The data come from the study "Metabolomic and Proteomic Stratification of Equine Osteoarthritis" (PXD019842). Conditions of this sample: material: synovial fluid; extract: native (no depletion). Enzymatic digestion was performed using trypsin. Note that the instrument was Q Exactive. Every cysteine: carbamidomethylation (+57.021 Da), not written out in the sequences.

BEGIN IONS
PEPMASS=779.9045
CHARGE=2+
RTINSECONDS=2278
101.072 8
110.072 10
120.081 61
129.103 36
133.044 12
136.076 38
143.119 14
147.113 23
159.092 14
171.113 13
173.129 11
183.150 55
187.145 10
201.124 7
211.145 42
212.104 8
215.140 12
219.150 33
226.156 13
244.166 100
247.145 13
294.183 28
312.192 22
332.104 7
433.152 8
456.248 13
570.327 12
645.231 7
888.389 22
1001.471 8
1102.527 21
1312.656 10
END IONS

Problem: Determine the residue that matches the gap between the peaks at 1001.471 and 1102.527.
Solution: Between the peaks lies a gap of 101.056, matching threonine (T), for which the residue mass is 101.048.

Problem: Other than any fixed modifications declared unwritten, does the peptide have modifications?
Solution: The answer is no.

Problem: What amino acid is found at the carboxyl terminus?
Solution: Lysine, K.

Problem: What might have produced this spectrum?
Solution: VFPLTICGNTPDPK
Conf.: secure
Could also be: none

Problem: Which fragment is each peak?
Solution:
120.081,imm(F)
129.103,y1-18
133.044,imm(C(cam))
147.113,y1
183.150,int PL-28
187.145,int LT-28
211.145,int PL
215.140,int LT
219.150,a2
226.156,y2-18
244.166,y2
247.145,b2
294.183,int PLT-18
312.192,int PLT
332.104,int CGN
433.152,int CGNT
456.248,y4
888.389,y8
1001.471,y9
1102.527,y10
1312.656,y12

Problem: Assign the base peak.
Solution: m/z 244.166 corresponds to y2, i.e. the last 2 residues (PK), charge 1+.

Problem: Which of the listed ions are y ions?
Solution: y1, y2, y4, y8, y9, y10 and y12.